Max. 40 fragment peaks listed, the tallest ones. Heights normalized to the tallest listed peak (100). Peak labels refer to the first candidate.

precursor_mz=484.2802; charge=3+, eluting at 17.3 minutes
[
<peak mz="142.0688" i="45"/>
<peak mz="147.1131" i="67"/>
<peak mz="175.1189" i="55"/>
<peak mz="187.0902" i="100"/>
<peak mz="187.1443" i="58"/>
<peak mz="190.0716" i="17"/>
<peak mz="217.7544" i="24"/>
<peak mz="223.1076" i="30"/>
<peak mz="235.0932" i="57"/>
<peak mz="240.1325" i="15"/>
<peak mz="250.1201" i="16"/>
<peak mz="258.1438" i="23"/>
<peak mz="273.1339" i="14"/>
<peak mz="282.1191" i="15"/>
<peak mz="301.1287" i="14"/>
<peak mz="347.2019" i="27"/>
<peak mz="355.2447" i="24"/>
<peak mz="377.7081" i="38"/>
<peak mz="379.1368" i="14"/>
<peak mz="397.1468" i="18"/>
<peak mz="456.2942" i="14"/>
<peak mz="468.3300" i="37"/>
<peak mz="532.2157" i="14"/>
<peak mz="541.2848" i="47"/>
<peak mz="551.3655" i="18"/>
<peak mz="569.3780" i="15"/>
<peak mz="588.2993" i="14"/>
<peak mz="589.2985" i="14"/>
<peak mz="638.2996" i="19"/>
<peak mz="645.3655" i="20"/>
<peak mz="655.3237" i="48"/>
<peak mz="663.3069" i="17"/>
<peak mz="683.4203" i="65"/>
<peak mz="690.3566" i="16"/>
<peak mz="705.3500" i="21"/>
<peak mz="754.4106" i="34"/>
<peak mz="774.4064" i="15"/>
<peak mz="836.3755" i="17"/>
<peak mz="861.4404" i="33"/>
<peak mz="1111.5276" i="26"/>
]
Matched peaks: 175.1189 = y1 | 347.2019 = y3 | 355.2447 = b3 | 468.3300 = b4 | 541.2848 = y5 | 551.3655 = b5-H2O | 569.3780 = b5 | 638.2996 = y6-NH3 | 655.3237 = y6 | 683.4203 = b6
Leading candidate: RVVITNLNGHTAR
P(correct): 99%
Chemical formula: C61H107N23O18 | Theoretical neutral mass: 1449.8164 Da | Error: +1.6 ppm | Intensity explained: 30% | Cleavages seen: 8 of 12 | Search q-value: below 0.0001 | Precursor neutral mass: 1449.819 Da | Residues the ladder does not order: R1-V3, G9-H10, T11-A12

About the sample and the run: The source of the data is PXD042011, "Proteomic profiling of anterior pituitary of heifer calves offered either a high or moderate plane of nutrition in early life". Sample from Bos taurus. Sample details: material: anterior pituitary; time: 21 weeks of age. The peptides come from proteins digested with trypsin. The mass spectrometer used was Q Exactive HF, with HCD as the fragmentation method.